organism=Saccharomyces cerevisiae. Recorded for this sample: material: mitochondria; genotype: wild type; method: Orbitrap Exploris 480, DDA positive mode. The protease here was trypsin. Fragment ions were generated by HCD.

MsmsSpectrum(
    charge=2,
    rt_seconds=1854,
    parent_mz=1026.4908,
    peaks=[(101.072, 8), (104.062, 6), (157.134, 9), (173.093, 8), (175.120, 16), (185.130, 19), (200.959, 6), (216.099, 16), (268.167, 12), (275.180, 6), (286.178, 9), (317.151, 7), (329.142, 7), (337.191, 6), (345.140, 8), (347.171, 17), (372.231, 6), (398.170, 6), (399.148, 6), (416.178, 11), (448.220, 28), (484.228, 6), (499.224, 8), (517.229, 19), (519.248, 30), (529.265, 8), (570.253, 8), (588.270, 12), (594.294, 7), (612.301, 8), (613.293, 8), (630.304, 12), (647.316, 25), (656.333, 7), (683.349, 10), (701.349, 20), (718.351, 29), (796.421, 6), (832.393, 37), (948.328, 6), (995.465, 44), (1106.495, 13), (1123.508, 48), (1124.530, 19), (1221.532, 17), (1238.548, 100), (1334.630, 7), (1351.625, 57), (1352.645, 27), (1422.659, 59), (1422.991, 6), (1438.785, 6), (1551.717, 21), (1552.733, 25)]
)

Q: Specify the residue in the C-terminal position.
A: R = arginine.

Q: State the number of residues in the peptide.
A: 19 residues long.

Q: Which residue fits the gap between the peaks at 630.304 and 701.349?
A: The observed gap, 71.045, agrees with the residue mass of alanine (A), 71.037.

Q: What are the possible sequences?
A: IATSQEAIDQYNAQATGDR
Probability: 99%

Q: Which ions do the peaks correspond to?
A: 1238.548 [y11], 1422.659 [y13], 1351.625 [y12], 1123.508 [y10], 995.465 [y9], 832.393 [y8], 519.248 [y5], 718.351 [y7], 448.220 [y4], 1552.733 [y14 13C], 647.316 [y6], 1551.717 [y14], 701.349 [b7], 185.130 [b2], 347.171 [y3], 1221.532 [y11-NH3], 175.120 [y1], 216.099 [int(SQ)], 1106.495 [y10-NH3], 268.167 [b3-H2O], 630.304 [b6], 416.178 [int(SQEA)], 683.349 [b7-H2O], 286.178 [b3], 157.134 [a2], 345.140 [int(SQE)], 613.293 [b6-NH3], 101.072 [imm Q], 173.093 [int(AT)], 612.301 [b6-H2O], 1334.630 [b12], 796.421 [b8-H2O]

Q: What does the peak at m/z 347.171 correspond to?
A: m/z 347.171 represents y3, namely the last 3 residues (GDR), charge 1+.